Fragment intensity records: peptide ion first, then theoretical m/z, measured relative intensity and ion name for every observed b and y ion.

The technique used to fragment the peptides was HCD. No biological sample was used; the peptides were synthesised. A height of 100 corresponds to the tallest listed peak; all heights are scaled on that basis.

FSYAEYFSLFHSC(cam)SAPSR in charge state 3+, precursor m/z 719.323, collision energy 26
175.119 | 4 (y_1)
235.108 | 34 (b_2)
359.204 | 8 (y_3)
398.171 | 14 (b_3)
430.241 | 2 (y_4)
451.201 | 12 (y_8²⁺)
469.208 | 11 (b_4)
517.273 | 3 (y_5)
524.735 | 9 (y_9²⁺)
581.277 | 11 (y_10²⁺)
598.251 | 7 (b_5)
624.793 | 34 (y_11²⁺)
677.304 | 7 (y_6)
698.327 | 65 (y_12²⁺)
764.336 | 16 (y_7)
779.859 | 98 (y_13²⁺)
844.380 | 88 (y_14²⁺)
879.899 | 100 (y_15²⁺)
901.394 | 19 (y_8)
947.909 | 4 (b_16²⁺)
961.431 | 70 (y_16²⁺)
1004.947 | 35 (y_17²⁺)
1048.463 | 15 (y_9)
1161.547 | 7 (y_10)
1395.647 | 3 (y_12)

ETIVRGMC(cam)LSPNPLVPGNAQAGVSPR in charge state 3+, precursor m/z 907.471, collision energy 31
175.119 | 6 (y_1)
272.172 | 4 (y_2)
359.204 | 5 (y_3)
515.294 | 5 (y_5)
527.275 | 23 (y_11²⁺)
574.284 | 3 (b_10²⁺)
576.810 | 4 (y_12²⁺)
586.331 | 5 (y_6)
599.351 | 1 (b_5)
679.831 | 4 (b_12²⁺)
714.389 | 5 (y_7)
728.358 | 7 (b_13²⁺)
784.900 | 2 (b_14²⁺)
785.426 | 5 (y_8)
787.413 | 2 (b_7)
787.426 | 2 (y_16²⁺)
899.469 | 8 (y_9)
911.471 | 2 (b_17²⁺)
956.491 | 6 (y_10)
1053.544 | 100 (y_11)
1060.528 | 6 (b_9)
1061.530 | 7 (y_21²⁺)
1103.559 | 2 (b_21²⁺)
1147.560 | 21 (b_10)
1152.612 | 8 (y_12)
1358.656 | 18 (b_12)
1362.749 | 4 (y_14)
1667.861 | 4 (b_15)

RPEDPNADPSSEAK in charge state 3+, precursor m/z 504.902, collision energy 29
147.113 | 3 (y_1)
218.150 | 8 (y_2)
249.619 | 1 (b_4²⁺)
254.161 | 7 (b_2)
298.145 | 4 (b_5²⁺)
309.658 | 44 (y_6²⁺)
347.193 | 2 (y_3)
355.167 | 10 (b_6²⁺)
367.172 | 3 (y_7²⁺)
383.204 | 7 (b_3)
390.685 | 11 (b_7²⁺)
434.225 | 6 (y_4)
448.199 | 3 (b_8²⁺)
498.231 | 73 (b_4)
508.238 | 4 (y_10²⁺)
521.257 | 14 (y_5)
595.283 | 18 (b_5)
618.309 | 100 (y_6)
709.326 | 32 (b_6)
733.336 | 14 (y_7)
780.363 | 6 (b_7)
804.373 | 8 (y_8)
895.390 | 13 (b_8)
918.416 | 2 (y_9)

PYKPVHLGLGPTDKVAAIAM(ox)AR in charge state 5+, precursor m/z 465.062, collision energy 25
175.119 | 5 (y_1)
232.618 | 19 (y_4²⁺)
246.156 | 18 (y_2)
261.123 | 6 (b_2)
289.160 | 5 (y_5²⁺)
361.703 | 5 (b_6²⁺)
389.218 | 3 (b_3)
393.191 | 44 (y_3)
418.245 | 5 (b_7²⁺)
446.756 | 7 (b_8²⁺)
459.250 | 7 (b_13³⁺)
464.229 | 100 (y_4)
503.298 | 9 (b_9²⁺)
531.292 | 7 (y_10²⁺)
531.808 | 25 (b_10²⁺)
534.972 | 9 (b_15³⁺)
558.651 | 23 (b_16³⁺)
577.313 | 9 (y_5)
581.816 | 5 (y_11²⁺)
582.330 | 67 (b_17³⁺)
620.024 | 11 (b_18³⁺)
688.372 | 12 (b_13²⁺)
719.387 | 5 (y_7)
752.420 | 7 (b_14²⁺)
801.954 | 7 (b_15²⁺)
872.991 | 9 (b_17²⁺)

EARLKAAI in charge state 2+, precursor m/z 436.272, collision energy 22
132.102 | 22 (y_1)
201.087 | 2 (b_2)
203.139 | 34 (y_2)
274.176 | 7 (y_3)
299.687 | 1 (b_5²⁺)
335.206 | 21 (b_6²⁺)
336.232 | 1 (y_6²⁺)
357.188 | 4 (b_3)
370.724 | 100 (b_7²⁺)
371.750 | 53 (y_7²⁺)
402.271 | 3 (y_4)
470.272 | 3 (b_4)
515.355 | 2 (y_5)
598.367 | 29 (b_5)
669.404 | 30 (b_6)
671.456 | 2 (y_6)
740.441 | 16 (b_7)

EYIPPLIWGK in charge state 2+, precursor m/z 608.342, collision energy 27
147.113 | 1 (y_1)
204.134 | 1 (y_2)
293.113 | 44 (b_2)
357.221 | 2 (y_6²⁺)
390.214 | 3 (y_3)
405.747 | 73 (y_7²⁺)
406.197 | 5 (b_3)
462.289 | 3 (y_8²⁺)
503.298 | 2 (y_4)
616.382 | 1 (y_5)
713.434 | 12 (y_6)
810.487 | 100 (y_7)
826.471 | 1 (b_7)
923.571 | 8 (y_8)

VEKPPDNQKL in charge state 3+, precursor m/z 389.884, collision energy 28
132.102 | 4 (y_1)
229.118 | 5 (b_2)
260.197 | 5 (y_2)
333.676 | 1 (b_6²⁺)
357.693 | 3 (y_6²⁺)
388.255 | 1 (y_3)
406.219 | 52 (y_7²⁺)
454.266 | 1 (b_4)
470.267 | 18 (y_8²⁺)
502.298 | 4 (y_4)
534.788 | 7 (y_9²⁺)
617.325 | 4 (y_5)
714.378 | 20 (y_6)
811.431 | 100 (y_7)

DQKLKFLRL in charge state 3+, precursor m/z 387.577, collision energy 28
132.102 | 4 (y_1)
244.093 | 11 (b_2)
274.681 | 12 (y_4²⁺)
288.203 | 17 (y_2)
307.187 | 1 (b_5²⁺)
338.729 | 13 (y_5²⁺)
372.188 | 3 (b_3)
380.721 | 2 (b_6²⁺)
395.271 | 9 (y_6²⁺)
401.287 | 57 (y_3)
459.318 | 46 (y_7²⁺)
485.272 | 11 (b_4)
523.348 | 6 (y_8²⁺)
548.355 | 100 (y_4)
613.367 | 2 (b_5)
676.450 | 28 (y_5)
789.535 | 16 (y_6)